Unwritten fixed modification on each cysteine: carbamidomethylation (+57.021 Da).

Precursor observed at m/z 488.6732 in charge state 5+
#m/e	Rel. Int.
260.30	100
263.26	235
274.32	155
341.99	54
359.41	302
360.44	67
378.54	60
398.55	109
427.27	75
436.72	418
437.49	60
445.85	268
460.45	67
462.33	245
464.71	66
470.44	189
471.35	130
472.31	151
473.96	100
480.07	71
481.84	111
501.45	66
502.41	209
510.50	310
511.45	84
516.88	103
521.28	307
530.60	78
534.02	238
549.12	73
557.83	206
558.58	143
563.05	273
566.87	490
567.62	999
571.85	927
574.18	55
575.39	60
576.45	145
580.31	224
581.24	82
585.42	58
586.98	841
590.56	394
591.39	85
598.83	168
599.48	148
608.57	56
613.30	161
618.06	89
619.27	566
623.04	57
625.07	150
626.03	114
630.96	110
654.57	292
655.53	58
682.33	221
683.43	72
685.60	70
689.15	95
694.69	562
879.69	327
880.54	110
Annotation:
| m/z | ion |
|---|---|
| 260.30 | y2+ |
| 359.41 | y3+ |
| 585.42 | y5+ |
| 682.33 | y6+ |
| 510.50 | y9++ |
| 566.87 | y10++ |
| 630.96 | y11++ |
| 460.45 | b9++ |
| 534.02 | b10++ |
| 590.56 | b11++ |
| 654.57 | b12++ |
| 436.72 | b12+++ |
| 879.69 | b16++ |
| 586.98 | b16+++ |
| 619.27 | b17+++ |
| 694.69 | b19+++ |
| 360.44 | y3+ M+1 |
Rank 1: GVGPEKDHVFLQLSHLPPEVLK - 99%
PTMs: none; Precursor mass error: -1.0 ppm; Cleavages seen: 9 of 21; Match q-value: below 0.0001; Stretches of unproven order: G1-V9, S14-L16, P18-E19, L21-K22

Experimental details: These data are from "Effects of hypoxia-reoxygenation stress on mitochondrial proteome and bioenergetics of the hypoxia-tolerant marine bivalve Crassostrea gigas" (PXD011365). The sample analysed here came from Magallana gigas. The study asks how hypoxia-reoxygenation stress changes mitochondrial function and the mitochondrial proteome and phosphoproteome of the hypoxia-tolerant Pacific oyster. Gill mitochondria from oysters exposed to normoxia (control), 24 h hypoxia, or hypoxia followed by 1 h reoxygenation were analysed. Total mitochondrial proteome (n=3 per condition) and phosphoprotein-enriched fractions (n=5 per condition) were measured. The sample: material: gill mitochondria; extract: phosphoprotein-enriched mitochondrial proteins. The proteins were cleaved with trypsin. The fragment scans are low resolution (about ±0.5 m/z).